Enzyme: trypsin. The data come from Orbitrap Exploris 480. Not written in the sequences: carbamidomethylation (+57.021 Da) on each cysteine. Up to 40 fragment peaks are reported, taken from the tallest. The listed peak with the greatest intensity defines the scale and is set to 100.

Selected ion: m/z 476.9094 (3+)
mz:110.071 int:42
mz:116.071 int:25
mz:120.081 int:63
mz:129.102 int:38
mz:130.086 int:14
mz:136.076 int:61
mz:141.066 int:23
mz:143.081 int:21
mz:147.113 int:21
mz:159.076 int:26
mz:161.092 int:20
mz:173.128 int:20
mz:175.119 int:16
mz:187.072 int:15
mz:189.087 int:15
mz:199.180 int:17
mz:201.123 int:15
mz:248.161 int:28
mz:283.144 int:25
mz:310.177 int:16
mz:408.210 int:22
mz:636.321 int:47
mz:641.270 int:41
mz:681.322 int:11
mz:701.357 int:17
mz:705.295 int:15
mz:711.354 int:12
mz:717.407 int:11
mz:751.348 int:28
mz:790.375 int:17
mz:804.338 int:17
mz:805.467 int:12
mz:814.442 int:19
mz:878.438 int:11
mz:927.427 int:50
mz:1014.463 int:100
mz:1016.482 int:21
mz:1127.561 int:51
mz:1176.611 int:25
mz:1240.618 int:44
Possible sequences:
1) STIISHDDIHYK [firm]
Mods: none
Calculated monoisotopic mass: 1427.7045 Da
Explained intensity: 48%
Bonds covered: 7 of 11
Precursor neutral mass: 1427.706 Da
Stretches of unproven order: S1-T2, D7-H10
Marked peaks: 110.071 = imm(H) | 129.102 = y1-18 | 130.086 = y1-17 | 136.076 = imm(Y) | 147.113 = y1 | 161.092 = a2 | 173.128 = internal-IS-28 | 189.087 = b2 | 201.123 = internal-IS | 310.177 = y2 | 790.375 = y6 | 927.427 = y7 | 1014.463 = y8 | 1127.561 = y9 | 1240.618 = y10